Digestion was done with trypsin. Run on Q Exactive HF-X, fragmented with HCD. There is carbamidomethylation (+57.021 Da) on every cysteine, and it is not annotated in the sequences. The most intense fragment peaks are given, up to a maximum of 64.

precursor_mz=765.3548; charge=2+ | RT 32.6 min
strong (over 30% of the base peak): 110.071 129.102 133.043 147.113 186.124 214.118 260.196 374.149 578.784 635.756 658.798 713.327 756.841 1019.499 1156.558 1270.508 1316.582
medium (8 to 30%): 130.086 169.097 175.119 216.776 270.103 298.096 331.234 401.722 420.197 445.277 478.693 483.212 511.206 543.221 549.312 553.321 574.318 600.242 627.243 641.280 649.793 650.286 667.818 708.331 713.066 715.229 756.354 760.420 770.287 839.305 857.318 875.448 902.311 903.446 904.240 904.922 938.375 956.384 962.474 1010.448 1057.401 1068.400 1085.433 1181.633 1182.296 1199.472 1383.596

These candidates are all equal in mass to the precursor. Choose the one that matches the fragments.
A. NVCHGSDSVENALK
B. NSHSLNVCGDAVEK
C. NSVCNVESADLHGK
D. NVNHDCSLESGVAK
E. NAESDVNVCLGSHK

A
In terms of matched b and y ions, the counts are 28 for A, 3 for B, 3 for C, 6 for D and 3 for E.

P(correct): 0.99
Annotated peaks: {"1019.50": "y10", "658.80": "y12++", "186.12": "a2", "578.78": "y11++", "129.10": "y1-H2O", "1156.56": "y11", "147.11": "y1", "756.84": "parent-NH3++", "260.20": "y2", "374.15": "b3", "214.12": "b2", "133.04": "imm(C(cam))", "1316.58": "y12", "635.76": "b12++", "110.07": "imm(H)", "1270.51": "b12", "130.09": "y1-NH3", "445.28": "y4", "298.10": "internal-CH", "1085.43": "b10", "511.21": "b4", "708.33": "y13++", "760.42": "y7", "756.35": "parent-H2O++", "770.29": "b7", "649.79": "y12-H2O++", "962.47": "y9", "650.29": "y12-NH3++", "600.24": "b11++", "956.38": "b9", "331.23": "y3", "1383.60": "b13", "1199.47": "b11", "483.21": "a4", "574.32": "y5", "875.45": "y8", "270.10": "internal-CH-CO", "627.24": "b12-NH3++", "543.22": "b10++", "938.38": "b9-H2O", "478.69": "b9++", "1068.40": "b10-NH3", "857.32": "b8", "839.31": "b8-H2O"}